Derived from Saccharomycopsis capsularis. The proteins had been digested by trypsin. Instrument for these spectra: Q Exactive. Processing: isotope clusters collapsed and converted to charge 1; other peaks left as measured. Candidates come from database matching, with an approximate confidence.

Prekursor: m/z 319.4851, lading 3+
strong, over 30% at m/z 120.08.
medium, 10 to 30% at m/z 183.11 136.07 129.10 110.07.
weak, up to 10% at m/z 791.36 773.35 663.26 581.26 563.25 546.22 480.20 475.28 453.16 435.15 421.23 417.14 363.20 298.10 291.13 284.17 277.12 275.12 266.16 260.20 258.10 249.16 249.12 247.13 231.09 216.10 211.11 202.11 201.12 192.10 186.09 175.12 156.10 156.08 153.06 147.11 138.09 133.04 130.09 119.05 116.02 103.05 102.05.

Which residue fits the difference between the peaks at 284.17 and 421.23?
The step is 137.06; histidine (H) has residue mass 137.06 and matches it.

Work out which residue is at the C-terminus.
K = lysine.

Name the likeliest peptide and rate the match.
FEVC[+57.0215]HHK (secure)

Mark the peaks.
| m/z | ion |
|---|---|
| 147.11 | y1+ +K |
| 284.17 | y2+ +H |
| 421.23 | y3+ +H |
| 581.26 | y4+ +C[+57.0215] |
| 291.13 | y4++ |
| 277.12 | b2+ +FE |
| 129.10 | y1-H2O+ |
| 130.09 | y1-NH3+ |
| 266.16 | y2-H2O+ |
| 563.25 | y4-H2O+ |
| 791.36 | y6-H2O+ |
| 249.12 | a2+ |
| 247.13 | internal-HH-CO |
| 275.12 | internal-HH |
| 298.10 | internal-C[+57.0215]H |
| 435.15 | internal-C[+57.0215]HH |
| 102.05 | E immonium |
| 110.07 | H immonium |
| 120.08 | F immonium |
| 133.04 | C(cam) immonium |

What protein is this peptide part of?
Alpha-mannosidase (DASC09_052720, A0AAV5QSU6, Saccharomycopsis crataegensis), residues 960 to 966.

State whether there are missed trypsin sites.
The peptide contains none.